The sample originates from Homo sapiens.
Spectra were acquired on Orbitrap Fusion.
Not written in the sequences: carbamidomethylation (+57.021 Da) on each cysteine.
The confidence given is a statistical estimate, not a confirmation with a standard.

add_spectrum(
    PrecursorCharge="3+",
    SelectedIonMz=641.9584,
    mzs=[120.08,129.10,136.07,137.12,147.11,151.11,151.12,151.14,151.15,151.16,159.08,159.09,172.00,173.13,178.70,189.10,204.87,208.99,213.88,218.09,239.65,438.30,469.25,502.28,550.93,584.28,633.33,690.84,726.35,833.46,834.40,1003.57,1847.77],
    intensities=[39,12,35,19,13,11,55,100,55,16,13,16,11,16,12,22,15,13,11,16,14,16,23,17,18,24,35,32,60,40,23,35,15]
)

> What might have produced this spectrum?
{"ASS(+79.97)FADMMGILK(+8.01)DFHR(+10.01)": "good"}

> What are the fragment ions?
- y3, 469.25
- y4, 584.28
- y6, 833.46
- y8, 1003.57
- y8^2, 502.28
- y10^2, 633.33
- y11^2, 690.84
- y12^2, 726.35
- b2, 159.08
- y14-98^2, 834.40
- imm(F), 120.08

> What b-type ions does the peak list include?
b2.

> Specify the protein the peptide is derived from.
Mitochondrial fission regulator 1-like (MTFR1L, Q9H019), residues 236 to 251.

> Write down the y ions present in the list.
y3, y4, y6, y8, y10, y11 and y12.